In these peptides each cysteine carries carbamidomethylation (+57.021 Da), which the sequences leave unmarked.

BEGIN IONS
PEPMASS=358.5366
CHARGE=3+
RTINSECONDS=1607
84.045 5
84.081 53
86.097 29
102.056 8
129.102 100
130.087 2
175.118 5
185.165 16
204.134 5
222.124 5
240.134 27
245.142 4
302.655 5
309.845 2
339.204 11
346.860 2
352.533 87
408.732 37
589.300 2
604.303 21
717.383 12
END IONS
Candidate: EKVIDREGK [confident]
Modifications: none; Error: +0.3 ppm; Bonds covered: 5 of 8; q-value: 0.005; Order taken from the database: E1-K2, R6-E7, G8-K9
Explained peaks:
84.045: imm. E-H2O
84.081: imm. K-NH3
86.097: imm. L/I
102.056: a1
129.102: y1-H2O
130.087: y1-NH3
204.134: y2
240.134: b2-H2O
245.142: y4 2+
302.655: y5 2+
339.204: b3-H2O
352.533: p-H2O 3+
408.732: y7 2+
604.303: y5
717.383: y6

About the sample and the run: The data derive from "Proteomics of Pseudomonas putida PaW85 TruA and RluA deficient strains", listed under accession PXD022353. The analysed material came from Pseudomonas putida KT2440. Recorded for this sample: strain: PaW85 (KT2440 isogenic); material: whole cells; genotype: wild type; medium: M9 glucose + casamino acids; time: mid-log phase. The proteins underwent trypsin digestion. Run on LTQ Orbitrap XL.